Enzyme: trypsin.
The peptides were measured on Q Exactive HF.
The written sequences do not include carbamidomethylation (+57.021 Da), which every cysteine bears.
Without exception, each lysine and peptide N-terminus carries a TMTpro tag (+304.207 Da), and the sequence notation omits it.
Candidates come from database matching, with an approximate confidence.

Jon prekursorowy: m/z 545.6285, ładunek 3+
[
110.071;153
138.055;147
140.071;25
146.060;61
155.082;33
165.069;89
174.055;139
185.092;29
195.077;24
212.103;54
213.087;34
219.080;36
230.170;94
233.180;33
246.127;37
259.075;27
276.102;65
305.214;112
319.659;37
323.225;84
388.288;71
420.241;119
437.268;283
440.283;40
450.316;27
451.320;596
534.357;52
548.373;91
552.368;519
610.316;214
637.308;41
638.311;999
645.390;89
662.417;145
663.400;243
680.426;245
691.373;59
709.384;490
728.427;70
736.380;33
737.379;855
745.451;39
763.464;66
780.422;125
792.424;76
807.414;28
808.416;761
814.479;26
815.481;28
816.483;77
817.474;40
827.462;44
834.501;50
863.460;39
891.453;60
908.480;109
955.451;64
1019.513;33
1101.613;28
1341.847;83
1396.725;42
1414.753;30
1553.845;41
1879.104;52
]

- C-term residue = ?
  The residue is lysine (K).

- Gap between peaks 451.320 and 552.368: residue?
  For a gap of 101.048, the match is threonine (T), with residue mass 101.048.

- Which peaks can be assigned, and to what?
  y1 (451.320), y2 (552.368), y3 (680.426), y4 (827.462), b1 (420.241), b2 (638.311), b3 (737.379), b4 (808.416), b5 (955.451), y2-18 (534.357), y3-18 (662.417), y3-17 (663.400), y4-64 (763.464), y5-64 (834.501), b5-64 (891.453), b6-64 (1019.513), a2 (610.316), a3 (709.384), a4 (780.422), int. AM[+15.9949] (219.080), int. M[+15.9949]Q (276.102), whole tag (305.214)

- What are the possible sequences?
  DW[+31.9898]VAM[+15.9949]QTK
Confidence: 90%

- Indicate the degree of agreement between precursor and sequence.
  Taking 545.6283 as the calculated m/z, the error equals +0.4 ppm.

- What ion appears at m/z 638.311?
  The peak at m/z 638.311 is assigned to b2, which represents the first 2 residues (DW), charge 1+.

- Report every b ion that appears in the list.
  b1, b2, b3, b4 and b5.

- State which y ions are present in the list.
  y1, y2, y3 and y4.